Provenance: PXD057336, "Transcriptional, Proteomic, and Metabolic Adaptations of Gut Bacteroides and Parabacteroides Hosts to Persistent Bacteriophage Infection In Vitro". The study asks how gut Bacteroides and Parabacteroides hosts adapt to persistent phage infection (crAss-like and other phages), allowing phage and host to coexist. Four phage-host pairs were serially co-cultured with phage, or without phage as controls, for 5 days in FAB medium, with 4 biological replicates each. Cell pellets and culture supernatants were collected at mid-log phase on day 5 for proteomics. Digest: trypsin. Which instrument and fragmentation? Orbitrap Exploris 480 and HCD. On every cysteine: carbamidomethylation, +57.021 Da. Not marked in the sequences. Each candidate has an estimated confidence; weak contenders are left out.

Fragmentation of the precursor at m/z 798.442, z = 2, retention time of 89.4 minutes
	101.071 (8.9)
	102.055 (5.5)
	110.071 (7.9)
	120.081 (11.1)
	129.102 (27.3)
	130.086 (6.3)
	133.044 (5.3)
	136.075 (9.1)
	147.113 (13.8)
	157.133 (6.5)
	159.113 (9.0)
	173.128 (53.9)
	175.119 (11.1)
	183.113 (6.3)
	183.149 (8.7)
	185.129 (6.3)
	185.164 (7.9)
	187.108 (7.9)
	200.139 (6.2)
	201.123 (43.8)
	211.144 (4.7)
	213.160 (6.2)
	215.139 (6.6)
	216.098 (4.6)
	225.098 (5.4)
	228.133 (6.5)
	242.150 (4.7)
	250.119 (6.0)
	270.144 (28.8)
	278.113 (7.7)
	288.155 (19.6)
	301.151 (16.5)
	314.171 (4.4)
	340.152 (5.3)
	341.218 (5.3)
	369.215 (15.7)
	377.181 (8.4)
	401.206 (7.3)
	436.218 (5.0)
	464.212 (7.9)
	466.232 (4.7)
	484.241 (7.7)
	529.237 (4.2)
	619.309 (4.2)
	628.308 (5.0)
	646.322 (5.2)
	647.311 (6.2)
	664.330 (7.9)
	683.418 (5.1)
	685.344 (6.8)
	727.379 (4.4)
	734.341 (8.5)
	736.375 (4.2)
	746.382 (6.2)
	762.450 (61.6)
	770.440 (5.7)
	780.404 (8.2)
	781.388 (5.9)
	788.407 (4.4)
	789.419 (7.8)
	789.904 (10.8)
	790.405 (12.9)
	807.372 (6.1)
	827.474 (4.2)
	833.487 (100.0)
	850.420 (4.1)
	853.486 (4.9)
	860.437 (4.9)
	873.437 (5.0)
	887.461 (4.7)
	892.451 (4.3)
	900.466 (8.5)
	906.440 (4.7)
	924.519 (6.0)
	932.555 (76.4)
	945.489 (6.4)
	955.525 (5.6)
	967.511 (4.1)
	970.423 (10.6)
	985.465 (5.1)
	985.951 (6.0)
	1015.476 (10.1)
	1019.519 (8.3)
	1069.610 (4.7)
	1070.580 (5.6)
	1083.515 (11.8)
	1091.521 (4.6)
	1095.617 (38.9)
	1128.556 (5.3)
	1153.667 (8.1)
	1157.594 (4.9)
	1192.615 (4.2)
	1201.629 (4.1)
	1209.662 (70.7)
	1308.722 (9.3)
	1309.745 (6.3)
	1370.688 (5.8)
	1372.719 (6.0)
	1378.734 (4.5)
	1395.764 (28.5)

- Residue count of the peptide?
  It contains 14 residues.

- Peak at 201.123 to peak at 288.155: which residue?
  The spacing of 87.032 matches serine (S), whose residue mass is 87.032.

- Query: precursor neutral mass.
  The expression (m/z − 1.00728) × 2 evaluates to 1594.869 Da.

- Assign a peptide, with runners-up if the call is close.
  TVSVNYVAPYLLTR, probable, 90% or TVSVNYLGPYLLTR, outside chance, 5%
The evidence is split between these peptides.

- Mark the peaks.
  175.119 [y1]; 762.450 [y6]; 833.487 [y7]; 932.555 [y8]; 1095.617 [y9]; 1209.662 [y10]; 1308.722 [y11]; 1395.764 [y12]; 201.123 [b2]; 288.155 [b3]; 664.330 [b6]; 1378.734 [y12-NH3]; 183.113 [b2-H2O]; 270.144 [b3-H2O]; 369.215 [b4-H2O]; 484.241 [b5-NH3]; 646.322 [b6-H2O]; 173.128 [a2]; 159.113 [internal VS-CO]; 187.108 [internal VS]; 215.139 [internal LT]; 250.119 [internal NY-CO]; 278.113 [internal NY]; 301.151 [internal SVN]; 377.181 [internal VNY]; 464.212 [internal SVNY]; 136.075 [imm. Y]

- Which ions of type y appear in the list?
  y1, y6, y7, y8, y9, y10, y11 and y12.

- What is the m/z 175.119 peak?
  Identity of m/z 175.119: y1 - the last residue (R), charge 1+.

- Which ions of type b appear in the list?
  b2, b3 and b6.

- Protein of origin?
  General stress protein 39 (ydaD, A0A6N2RA52, Bacteroides intestinalis), residues 107 to 120 (shared; other genes: 4).